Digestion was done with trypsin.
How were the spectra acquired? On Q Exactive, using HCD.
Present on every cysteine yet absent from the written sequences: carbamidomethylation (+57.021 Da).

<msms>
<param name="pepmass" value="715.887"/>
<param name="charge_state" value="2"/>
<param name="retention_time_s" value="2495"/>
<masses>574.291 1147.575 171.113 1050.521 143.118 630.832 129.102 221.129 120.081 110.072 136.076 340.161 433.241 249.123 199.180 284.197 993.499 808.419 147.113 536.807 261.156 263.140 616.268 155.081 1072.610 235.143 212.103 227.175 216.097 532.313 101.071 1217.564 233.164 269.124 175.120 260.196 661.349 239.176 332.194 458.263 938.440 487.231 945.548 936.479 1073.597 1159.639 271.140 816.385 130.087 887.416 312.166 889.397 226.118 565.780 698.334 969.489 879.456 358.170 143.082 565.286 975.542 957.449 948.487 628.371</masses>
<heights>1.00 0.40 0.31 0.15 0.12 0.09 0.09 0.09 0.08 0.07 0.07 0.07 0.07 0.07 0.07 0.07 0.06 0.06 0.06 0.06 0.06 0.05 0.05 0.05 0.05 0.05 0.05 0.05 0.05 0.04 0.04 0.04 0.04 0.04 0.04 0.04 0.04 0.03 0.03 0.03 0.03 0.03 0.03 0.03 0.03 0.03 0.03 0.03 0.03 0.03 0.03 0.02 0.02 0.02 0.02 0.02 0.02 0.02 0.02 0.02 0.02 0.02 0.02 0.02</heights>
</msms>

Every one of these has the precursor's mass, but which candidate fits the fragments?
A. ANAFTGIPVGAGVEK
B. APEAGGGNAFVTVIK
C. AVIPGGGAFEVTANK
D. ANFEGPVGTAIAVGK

C, peptide AVIPGGGAFEVTANK. b and y ions matched to peaks: 1 for A, 2 for B, 16 for C and 2 for D.

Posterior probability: 99%
Matched peaks: y12^2 at 574.291 | y12 at 1147.575 | b2 at 171.113 | y11 at 1050.521 | a2 at 143.118 | y13^2 at 630.832 | y1-18 at 129.102 | imm(F) at 120.081 | internal PGGGA at 340.161 | y4 at 433.241 | b3 at 284.197 | y10 at 993.499 | y7 at 808.419 | y1 at 147.113 | y2 at 261.156 | internal PG at 155.081 | internal PGG at 212.103 | y5 at 532.313 | internal PGGG at 269.124 | y6 at 661.349 | y3 at 332.194 | internal PGGGAF at 487.231 | y9 at 936.479 | y1-17 at 130.087 | y12-17^2 at 565.780 | y8 at 879.456 | y12-18^2 at 565.286